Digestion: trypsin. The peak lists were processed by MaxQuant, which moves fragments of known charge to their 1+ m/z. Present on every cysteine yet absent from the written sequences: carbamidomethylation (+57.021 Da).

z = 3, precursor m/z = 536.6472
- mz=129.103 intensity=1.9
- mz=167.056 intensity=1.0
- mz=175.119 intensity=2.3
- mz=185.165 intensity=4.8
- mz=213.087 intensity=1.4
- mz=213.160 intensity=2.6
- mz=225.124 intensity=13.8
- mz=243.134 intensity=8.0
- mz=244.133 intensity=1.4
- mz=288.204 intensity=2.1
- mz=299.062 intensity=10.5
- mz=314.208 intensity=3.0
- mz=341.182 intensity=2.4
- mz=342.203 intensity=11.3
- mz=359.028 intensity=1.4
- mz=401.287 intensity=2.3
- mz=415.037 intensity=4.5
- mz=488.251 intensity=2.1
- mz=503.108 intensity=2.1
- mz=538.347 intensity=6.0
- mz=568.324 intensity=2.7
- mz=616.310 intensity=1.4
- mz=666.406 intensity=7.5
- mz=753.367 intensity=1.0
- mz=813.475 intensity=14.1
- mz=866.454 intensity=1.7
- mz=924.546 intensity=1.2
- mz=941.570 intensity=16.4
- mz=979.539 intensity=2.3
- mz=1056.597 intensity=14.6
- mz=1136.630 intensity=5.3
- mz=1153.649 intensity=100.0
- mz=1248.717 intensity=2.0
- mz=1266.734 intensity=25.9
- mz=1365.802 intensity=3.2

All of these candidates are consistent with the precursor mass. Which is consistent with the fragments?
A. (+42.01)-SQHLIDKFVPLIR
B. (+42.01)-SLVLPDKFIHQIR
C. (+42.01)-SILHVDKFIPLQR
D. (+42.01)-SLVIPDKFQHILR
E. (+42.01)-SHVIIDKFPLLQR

Best fit: D

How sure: confident
Fragment ions:
y1: 175.119
y2: 288.204
y3: 401.287
y4: 538.347
y5: 666.406
y6: 813.475
y7: 941.570
y8: 1056.597
y9: 1153.649
y10: 1266.734
y11: 1365.802
b2: 243.134
b3: 342.203
y7-NH3: 924.546
y9-NH3: 1136.630
y9-H2O 2+: 568.324
y10-H2O: 1248.717
b2-H2O: 225.124
a3: 314.208
internal LV-CO: 185.165
internal PD: 213.087
internal LV: 213.160
internal PDK: 341.182
internal PDKF: 488.251
internal PDKFQ: 616.310
internal PDKFQH: 753.367